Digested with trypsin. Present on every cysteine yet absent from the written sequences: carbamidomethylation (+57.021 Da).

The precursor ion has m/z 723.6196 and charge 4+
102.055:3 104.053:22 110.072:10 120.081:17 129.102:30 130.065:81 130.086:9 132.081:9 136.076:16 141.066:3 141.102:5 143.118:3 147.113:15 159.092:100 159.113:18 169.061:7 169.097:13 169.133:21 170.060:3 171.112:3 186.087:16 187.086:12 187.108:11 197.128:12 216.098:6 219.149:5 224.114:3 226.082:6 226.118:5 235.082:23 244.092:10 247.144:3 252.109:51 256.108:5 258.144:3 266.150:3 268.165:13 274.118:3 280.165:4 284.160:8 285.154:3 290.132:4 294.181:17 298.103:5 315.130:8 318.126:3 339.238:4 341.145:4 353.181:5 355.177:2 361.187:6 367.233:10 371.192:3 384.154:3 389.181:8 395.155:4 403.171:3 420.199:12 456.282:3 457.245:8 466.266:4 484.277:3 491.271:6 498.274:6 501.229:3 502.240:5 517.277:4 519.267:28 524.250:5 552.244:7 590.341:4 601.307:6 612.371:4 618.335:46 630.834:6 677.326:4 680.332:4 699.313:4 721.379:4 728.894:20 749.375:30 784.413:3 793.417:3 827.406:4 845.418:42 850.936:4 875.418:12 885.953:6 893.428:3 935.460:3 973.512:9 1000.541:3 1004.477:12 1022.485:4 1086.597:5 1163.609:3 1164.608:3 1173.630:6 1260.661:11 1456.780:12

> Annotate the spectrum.
147.113 y1 | 294.181 y2 | 457.245 y3 | 677.326 y5 | 845.418 y7 | 973.512 y8 | 1086.597 y9 | 1173.630 y10 | 1260.661 y11 | 630.834 y11^2+ | 1456.780 y13 | 728.894 y13^2+ | 793.417 y14^2+ | 885.953 y16^2+ | 252.109 b2 | 420.199 b4 | 519.267 b5 | 618.335 b6 | 749.375 b7 | 935.460 b8 | 1022.485 b9 | 129.102 y1-H2O | 130.086 y1-NH3 | 784.413 y14-H2O^2+ | 235.082 b2-NH3 | 403.171 b4-NH3 | 502.240 b5-NH3 | 601.307 b6-NH3 | 1004.477 b9-H2O | 224.114 a2 | 491.271 a5 | 590.341 a6 | 721.379 a7 | 141.102 PA-CO internal | 143.118 AV-CO internal | 159.113 SV-CO internal | 169.097 PA internal | 169.133 PV-CO internal | 171.112 AV internal | 186.087 AN internal | 187.108 SV internal | 197.128 PV internal | 216.098 NE-CO internal | 226.082 NE-H2O internal | 226.118 PAG internal | 244.092 NE internal | 256.108 WS-H2O internal | 258.144 SVA internal | 266.150 PVS-H2O internal | 268.165 PAV internal | 274.118 WS internal | 284.160 PVS internal | 285.154 VAN internal | 290.132 MW-CO internal | 315.130 ANE internal | 318.126 MW internal | 339.238 LKP internal | 341.145 NEP internal | 367.233 PAVV internal | 371.192 PVSS internal | 384.154 GYY internal | 389.181 PAGY internal | 484.277 PVSSL internal | 498.274 PAVVM internal | 552.244 PAGYY internal | 612.371 PVSSLK internal | 699.313 PAGYYF internal | 102.055 imm E | 104.053 imm M | 110.072 imm H | 120.081 imm F | 136.076 imm Y | 159.092 imm W

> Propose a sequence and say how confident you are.
NHPAVVMWSVANEPVSSLKPAGYYFK (secure, 99%)

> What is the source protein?
Beta-glucuronidase (Gusb, P06760), residues 435 to 460.